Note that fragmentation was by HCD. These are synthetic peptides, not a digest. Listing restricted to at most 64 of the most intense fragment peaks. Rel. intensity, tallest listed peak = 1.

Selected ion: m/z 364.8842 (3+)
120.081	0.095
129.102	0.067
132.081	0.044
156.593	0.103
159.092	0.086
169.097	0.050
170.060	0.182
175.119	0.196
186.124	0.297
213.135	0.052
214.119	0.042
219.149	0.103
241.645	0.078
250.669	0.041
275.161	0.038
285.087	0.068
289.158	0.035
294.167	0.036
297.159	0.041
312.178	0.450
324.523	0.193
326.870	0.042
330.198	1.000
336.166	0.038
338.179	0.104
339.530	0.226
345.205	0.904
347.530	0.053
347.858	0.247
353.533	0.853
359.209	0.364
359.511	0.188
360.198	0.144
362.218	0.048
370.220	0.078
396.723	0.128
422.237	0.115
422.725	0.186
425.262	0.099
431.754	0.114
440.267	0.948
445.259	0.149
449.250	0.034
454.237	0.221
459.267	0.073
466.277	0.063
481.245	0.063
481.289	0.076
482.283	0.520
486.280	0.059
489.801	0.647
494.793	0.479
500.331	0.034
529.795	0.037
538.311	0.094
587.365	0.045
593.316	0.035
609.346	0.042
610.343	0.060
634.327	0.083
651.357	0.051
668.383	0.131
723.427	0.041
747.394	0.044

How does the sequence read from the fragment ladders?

Converting the precursor at m/z 364.8842 (3+) to neutral mass gives 1091.631 Da.

y series (read from the C-terminus; start 19.018, water plus a proton):
y1 175.119: +156.101 = R
y2 312.178: +137.059 = H
y3 425.262: +113.084 = L/I
y4 482.283: +57.021 = G
y5 610.343: +128.060 = Q
y6 723.427: +113.084 = L/I
Delta mass, final y ion to intact peptide (MH+): 369.21 = a stretch that the mass alone does not identify

b ladder (N-terminus first), start = proton (1.007):
b2 214.119: +213.112 = a gap that could be G + R, or N + V
b3 370.220: +156.101 = R
b 668.383: +298.163 = a stretch that the mass alone does not identify
From the last b ion up to MH+ less water: 406.24 = a stretch that the mass alone does not identify

That gives [gap 213.112]RLQGLHR; these steps do not settle the rest. Leu and Ile weigh the same, so both are written L.

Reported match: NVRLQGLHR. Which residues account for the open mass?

213.112: NV, 213.111 by calculation
Calculated mass 1091.631 Da; observed 1091.631 Da.

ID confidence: 99%
What each peak is: 440.27 is y7++; 489.80 is y8++; 482.28 is y4; 312.18 is y2; 359.21 is precursor-NH3+++; 186.12 is a2; 175.12 is y1; 668.38 is b6; 431.75 is y7-NH3++; 156.59 is y2++; 425.26 is y3; 370.22 is b3; 241.65 is y4++; 481.29 is y8-NH3++; 466.28 is b4-NH3; 610.34 is y5; 213.14 is y3++; 651.36 is b6-NH3; 362.22 is y6++; 326.87 is y8+++; 214.12 is b2; 723.43 is y6; 297.16 is y5-NH3++; 294.17 is y2-H2O; 593.32 is y5-NH3